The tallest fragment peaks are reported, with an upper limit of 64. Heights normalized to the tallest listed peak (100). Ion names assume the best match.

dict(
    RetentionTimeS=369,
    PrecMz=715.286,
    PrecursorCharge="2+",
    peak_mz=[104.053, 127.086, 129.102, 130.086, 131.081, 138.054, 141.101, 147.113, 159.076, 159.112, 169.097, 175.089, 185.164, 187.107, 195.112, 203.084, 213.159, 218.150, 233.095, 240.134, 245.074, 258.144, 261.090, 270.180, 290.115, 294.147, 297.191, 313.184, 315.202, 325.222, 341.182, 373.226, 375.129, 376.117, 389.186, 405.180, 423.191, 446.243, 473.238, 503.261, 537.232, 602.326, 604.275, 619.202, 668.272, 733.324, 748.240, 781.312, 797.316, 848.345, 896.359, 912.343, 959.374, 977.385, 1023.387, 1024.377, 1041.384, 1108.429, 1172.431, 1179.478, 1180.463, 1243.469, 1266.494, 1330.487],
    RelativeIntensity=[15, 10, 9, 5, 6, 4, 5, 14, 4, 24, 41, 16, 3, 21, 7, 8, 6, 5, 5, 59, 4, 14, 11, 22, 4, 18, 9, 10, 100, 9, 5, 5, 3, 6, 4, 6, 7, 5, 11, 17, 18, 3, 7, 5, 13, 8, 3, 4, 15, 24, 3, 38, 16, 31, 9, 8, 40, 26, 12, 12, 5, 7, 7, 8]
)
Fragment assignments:
ion	m/z
y1	147.113
y2	294.147
y3	423.191
y4	537.232
y5	668.272
y6	797.316
y7	912.343
y8	1041.384
y9	1172.431
y10	1243.469
y11	1330.487
b2	187.107
b3	258.144
b4	389.186
y1-H2O	129.102
y1-NH3	130.086
y3-H2O	405.180
y4-CH4SO	473.238
y5-CH4SO	604.275
y7-CH4SO	848.345
y8-CH4SO	977.385
y9-CH4SO	1108.429
y11-CH4SO	1266.494
b2-H2O	169.097
b3-H2O	240.134
a2	159.112
internal SA-CO	131.081
internal SA	159.076
internal AM-CO	175.089
internal AM	203.084
internal ME-CO	233.095
internal ED	245.074
internal ME	261.090
internal SAM	290.115
internal MED	376.117
M immonium	104.053
Shortlist:
* VSAMEDEMNEM[Oxidation]K (confident)
Bond coverage: 11 of 11
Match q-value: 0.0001
Stretches of unproven order: none

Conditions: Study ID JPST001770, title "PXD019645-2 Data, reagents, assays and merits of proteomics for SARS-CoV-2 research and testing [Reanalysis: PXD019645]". Digested with trypsin. Measured on Orbitrap Fusion Lumos.